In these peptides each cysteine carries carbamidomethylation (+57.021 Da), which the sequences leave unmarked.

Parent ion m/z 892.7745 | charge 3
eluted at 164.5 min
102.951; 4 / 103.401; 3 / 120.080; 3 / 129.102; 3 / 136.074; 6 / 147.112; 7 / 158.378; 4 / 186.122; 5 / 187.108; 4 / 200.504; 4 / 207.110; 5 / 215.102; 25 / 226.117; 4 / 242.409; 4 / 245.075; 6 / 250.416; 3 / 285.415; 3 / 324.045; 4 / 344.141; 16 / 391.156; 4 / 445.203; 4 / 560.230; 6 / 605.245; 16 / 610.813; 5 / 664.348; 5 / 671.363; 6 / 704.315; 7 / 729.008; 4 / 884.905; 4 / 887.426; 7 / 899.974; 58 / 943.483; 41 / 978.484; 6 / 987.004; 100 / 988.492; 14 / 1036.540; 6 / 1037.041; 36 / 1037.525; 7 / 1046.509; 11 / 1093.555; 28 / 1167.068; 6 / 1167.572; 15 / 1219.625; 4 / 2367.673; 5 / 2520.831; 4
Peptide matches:
- VDEFNVSSPQFVGNLRESPLGQEK (fairly confident)
Formula: C117H182N32O40
Monoisotopic mass: 2675.3191 Da
Precursor error: -6.5 ppm
Bonds covered: 11 of 23
Protein: Cyclin-H (CCNH, P51946)
Order not shown by the fragments: V1-D2, P9-V12, G13-R16, E17-S18, P19-E23
Annotated peaks: 987.004 (y18^2+), 899.974 (y16^2+), 943.483 (y17^2+), 1093.555 (y20^2+), 215.102 (b2), 605.245 (b5), 344.141 (b3), 1167.572 (y21^2+ M+1), 887.426 (y8), 704.315 (b6), 147.112 (y1), 245.075 (int DE), 978.484 (y18-NH3^2+), 1167.068 (y21^2+), 1036.540 (y19^2+), 671.363 (y6), 664.348 (y12^2+), 187.108 (a2), 391.156 (int EFN), 226.117 (int PQ), 129.102 (y1-H2O), 120.080 (imm F)

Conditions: The sample was sourced from Homo sapiens. The sample: material: colorectal tissue, microdissected cells (FFPE); clinical group: adenoma. Digest: trypsin. Fragmentation was carried out by HCD.